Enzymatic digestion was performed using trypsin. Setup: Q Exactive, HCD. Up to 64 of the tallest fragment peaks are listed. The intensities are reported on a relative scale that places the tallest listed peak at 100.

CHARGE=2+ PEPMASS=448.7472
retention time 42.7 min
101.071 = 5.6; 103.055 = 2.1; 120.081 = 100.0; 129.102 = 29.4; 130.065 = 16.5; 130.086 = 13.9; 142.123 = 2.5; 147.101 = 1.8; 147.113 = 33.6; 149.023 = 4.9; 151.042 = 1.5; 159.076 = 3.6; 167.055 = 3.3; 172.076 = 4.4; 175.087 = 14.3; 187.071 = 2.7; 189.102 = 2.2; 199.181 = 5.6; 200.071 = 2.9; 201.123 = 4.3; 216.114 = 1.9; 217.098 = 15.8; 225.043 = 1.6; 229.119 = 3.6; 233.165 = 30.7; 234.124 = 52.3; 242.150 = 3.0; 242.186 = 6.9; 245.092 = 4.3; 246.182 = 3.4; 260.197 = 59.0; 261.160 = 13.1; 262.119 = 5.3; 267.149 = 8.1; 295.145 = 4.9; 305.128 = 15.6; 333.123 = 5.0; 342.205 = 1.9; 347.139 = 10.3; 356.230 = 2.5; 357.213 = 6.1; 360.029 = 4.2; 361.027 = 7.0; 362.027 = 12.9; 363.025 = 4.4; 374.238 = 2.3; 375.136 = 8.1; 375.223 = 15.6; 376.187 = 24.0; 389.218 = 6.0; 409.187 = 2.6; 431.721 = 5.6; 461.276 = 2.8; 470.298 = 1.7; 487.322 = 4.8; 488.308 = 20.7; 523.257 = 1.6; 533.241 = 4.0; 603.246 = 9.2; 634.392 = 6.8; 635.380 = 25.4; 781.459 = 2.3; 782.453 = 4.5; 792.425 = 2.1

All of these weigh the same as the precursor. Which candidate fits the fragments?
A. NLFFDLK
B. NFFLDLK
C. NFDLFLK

Candidate B. Ion types: b and y; matched: 4 for A, 7 for B and 5 for C.

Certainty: almost certain
Assignments: imm. F at 120.081, y(1)-H2O at 129.102, y(1)-NH3 at 130.086, y(1) at 147.113, int LD-CO at 201.123, int LD at 229.119, int FL-CO at 233.165, a(2) at 234.124, y(2)-H2O at 242.186, b(2)-NH3 at 245.092, y(2) at 260.197, int FL at 261.160, b(2) at 262.119, int FF-CO at 267.149, int FF at 295.145, int LDL at 342.205, y(3)-H2O at 357.213, y(3) at 375.223, int FLD at 376.187, b(3) at 409.187, y(4)-H2O at 470.298, y(4) at 488.308, int FFLD at 523.257, y(5) at 635.380